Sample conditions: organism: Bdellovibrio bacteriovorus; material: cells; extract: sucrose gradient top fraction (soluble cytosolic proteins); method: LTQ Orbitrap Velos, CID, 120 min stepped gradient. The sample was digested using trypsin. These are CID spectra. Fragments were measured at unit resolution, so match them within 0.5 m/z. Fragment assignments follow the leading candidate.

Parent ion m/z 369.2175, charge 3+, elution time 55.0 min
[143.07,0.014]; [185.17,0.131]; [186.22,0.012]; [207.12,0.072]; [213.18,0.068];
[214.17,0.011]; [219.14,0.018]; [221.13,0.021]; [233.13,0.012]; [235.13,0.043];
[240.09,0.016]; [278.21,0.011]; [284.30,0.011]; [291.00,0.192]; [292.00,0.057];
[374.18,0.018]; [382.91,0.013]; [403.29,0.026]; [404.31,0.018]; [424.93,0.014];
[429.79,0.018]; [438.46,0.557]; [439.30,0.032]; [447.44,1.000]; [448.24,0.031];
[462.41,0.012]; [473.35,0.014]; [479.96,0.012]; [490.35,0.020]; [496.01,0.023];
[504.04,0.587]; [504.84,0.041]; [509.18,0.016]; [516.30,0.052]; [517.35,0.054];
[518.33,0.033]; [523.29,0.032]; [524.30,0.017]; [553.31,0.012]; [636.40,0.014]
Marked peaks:
185.17,a2
213.18,b2
438.46,y6-H2O(2+)
447.44,y6(2+)
504.04,y7(2+)
Possible identities: {"VIEQYLK[Carbamidomethyl]R": "70%"}